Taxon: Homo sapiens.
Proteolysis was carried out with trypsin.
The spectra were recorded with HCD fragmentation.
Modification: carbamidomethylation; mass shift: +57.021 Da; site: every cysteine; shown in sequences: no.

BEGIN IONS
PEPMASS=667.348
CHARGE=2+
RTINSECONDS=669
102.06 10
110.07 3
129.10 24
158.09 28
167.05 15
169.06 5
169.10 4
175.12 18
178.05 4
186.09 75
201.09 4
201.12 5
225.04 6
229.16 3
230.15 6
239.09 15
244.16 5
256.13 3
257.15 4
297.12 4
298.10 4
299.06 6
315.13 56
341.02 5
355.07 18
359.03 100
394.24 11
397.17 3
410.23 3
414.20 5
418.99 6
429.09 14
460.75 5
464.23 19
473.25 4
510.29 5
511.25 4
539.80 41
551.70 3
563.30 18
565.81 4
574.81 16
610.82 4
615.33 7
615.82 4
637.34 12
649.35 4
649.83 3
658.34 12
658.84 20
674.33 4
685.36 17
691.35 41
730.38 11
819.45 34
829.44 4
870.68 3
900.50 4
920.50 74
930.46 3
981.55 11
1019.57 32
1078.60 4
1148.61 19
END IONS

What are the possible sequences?
NAEVTKQVSMAR [0.99]

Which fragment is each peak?
186.09 (b2), 920.50 (y8), 315.13 (b3), 691.35 (y6), 819.45 (y7), 1019.57 (y9), 158.09 (a2), 658.84 (parent-17^2), 464.23 (y4), 1148.61 (y10), 563.30 (y5), 175.12 (y1), 574.81 (y10^2), 658.34 (parent-18^2), 102.06 (imm(E)), 230.15 (int. TK), 169.06 (b2-17), 460.75 (y8^2), 510.29 (y9^2), 414.20 (b4), 201.12 (int. VT), 298.10 (b3-17), 674.33 (y6-17), 565.81 (y10-18^2), 201.09 (int. AE), 297.12 (b3-18), 410.23 (y7^2), 397.17 (b4-17)